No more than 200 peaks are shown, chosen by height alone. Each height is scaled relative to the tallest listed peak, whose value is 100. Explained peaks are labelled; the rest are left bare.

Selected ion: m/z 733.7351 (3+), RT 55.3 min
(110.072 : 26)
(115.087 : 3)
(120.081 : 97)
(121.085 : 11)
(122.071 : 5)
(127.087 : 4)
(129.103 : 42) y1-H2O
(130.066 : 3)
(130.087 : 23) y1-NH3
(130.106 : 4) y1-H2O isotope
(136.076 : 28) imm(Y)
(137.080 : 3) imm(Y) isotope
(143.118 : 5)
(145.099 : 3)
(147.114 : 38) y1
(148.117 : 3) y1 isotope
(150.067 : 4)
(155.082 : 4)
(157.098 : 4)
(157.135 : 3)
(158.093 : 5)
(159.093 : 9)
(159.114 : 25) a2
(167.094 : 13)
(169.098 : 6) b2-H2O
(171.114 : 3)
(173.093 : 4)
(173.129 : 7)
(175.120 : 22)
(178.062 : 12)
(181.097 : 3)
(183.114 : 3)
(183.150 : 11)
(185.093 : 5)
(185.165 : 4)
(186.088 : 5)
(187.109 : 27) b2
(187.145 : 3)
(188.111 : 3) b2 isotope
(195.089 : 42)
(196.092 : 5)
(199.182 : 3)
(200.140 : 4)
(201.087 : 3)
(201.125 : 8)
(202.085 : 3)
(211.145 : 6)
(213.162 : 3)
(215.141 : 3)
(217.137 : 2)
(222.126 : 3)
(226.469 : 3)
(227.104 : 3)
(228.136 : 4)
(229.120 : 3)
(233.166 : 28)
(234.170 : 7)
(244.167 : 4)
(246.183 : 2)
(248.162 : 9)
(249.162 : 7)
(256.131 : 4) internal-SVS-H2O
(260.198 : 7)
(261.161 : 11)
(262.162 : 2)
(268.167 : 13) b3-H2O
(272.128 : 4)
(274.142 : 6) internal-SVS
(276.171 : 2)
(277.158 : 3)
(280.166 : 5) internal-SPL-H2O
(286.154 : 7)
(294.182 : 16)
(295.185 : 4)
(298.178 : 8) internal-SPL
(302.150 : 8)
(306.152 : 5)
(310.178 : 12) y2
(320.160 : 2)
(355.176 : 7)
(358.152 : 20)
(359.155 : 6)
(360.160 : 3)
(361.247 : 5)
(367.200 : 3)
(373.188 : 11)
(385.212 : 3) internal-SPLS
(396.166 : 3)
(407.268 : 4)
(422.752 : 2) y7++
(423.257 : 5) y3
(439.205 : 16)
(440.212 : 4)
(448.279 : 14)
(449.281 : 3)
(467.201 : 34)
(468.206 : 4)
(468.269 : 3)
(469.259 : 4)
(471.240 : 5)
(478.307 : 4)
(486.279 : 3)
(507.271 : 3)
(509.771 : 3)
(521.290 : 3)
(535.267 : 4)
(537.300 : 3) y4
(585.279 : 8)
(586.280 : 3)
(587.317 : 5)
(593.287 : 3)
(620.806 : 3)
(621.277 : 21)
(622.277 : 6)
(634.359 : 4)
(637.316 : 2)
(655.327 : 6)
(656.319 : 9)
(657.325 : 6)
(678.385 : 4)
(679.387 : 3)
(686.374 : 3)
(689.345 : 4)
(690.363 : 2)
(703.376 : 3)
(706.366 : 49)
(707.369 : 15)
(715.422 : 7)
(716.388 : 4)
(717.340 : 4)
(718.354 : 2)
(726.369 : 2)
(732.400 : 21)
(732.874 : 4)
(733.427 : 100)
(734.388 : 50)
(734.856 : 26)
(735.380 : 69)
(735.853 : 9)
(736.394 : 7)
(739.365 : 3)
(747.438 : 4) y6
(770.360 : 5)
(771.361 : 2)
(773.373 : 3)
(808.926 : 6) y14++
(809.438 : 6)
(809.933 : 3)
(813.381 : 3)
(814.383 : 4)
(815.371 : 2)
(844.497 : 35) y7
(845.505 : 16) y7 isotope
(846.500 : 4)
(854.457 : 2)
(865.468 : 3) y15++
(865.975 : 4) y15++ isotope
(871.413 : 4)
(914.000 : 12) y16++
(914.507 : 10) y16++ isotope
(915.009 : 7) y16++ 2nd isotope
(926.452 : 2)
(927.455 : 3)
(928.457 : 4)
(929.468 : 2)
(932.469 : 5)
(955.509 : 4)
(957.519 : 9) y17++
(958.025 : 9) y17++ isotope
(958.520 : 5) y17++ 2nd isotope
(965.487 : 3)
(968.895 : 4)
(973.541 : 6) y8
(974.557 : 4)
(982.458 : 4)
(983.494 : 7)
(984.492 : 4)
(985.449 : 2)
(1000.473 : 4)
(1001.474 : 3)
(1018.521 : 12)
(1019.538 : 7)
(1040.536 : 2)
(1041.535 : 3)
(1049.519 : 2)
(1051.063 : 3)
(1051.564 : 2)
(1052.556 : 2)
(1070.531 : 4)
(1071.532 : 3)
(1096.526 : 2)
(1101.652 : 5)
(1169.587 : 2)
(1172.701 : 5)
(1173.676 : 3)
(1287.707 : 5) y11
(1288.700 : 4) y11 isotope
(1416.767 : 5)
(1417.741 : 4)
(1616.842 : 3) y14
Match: VSVSPLSLEDAKEPPLNIYK (near certain, 99%)
Mods: none; Molecular formula: C100H163N23O32; Calculated monoisotopic mass: 2198.1835 Da; Precursor mass error: +0.0 ppm; Intensity explained: 24%; Cleavages seen: 13 of 19; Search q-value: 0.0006; Observed mass: 2198.183 Da

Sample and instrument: The digest was prepared with trypsin. Fragmentation: HCD.